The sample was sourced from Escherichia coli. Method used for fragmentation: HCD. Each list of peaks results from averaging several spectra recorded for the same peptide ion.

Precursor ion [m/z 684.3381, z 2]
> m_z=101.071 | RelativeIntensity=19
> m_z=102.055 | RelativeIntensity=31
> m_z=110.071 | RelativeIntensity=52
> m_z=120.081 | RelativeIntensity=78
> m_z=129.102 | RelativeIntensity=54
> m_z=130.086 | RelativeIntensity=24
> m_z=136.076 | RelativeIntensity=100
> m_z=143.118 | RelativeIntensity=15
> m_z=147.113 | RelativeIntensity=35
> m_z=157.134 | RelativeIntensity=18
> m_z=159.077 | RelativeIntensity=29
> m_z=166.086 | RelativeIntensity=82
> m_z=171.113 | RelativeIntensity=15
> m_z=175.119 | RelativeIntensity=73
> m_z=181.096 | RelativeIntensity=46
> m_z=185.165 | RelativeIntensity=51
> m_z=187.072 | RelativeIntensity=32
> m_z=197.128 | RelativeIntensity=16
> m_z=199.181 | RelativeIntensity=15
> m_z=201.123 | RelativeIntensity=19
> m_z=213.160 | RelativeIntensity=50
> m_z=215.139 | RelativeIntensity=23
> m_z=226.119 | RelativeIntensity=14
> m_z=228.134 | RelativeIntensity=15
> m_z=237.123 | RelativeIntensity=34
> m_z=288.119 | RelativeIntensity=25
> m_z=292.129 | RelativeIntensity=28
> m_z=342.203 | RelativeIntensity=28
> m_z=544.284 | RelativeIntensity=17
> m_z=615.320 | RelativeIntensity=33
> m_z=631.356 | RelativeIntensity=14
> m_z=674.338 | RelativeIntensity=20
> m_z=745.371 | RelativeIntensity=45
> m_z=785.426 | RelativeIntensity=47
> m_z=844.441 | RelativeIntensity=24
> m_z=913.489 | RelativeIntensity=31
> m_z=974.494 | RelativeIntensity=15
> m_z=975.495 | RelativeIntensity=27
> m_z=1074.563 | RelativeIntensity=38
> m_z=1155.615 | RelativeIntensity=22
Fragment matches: 166.086 (y1), 237.123 (y2), 674.338 (b6), 745.371 (b7), 844.441 (b8), 288.119 (internal-TGE), 102.055 (imm E), 120.081 (imm F)
Proposed peptides:
1. KTN[Deamidated]DTLAVTGEAF: fairly high
Chemical formula: C59H94N14O23 | Calculated mass: 1366.6616 Da | Explained intensity: 25% | Bond coverage: 5 of 12 | Source protein: L-cystine-binding protein TcyJ (tcyJ, P0AEM9) | Species: Escherichia coli | Order not fixed by the main ion series: K1-L6, T9-E11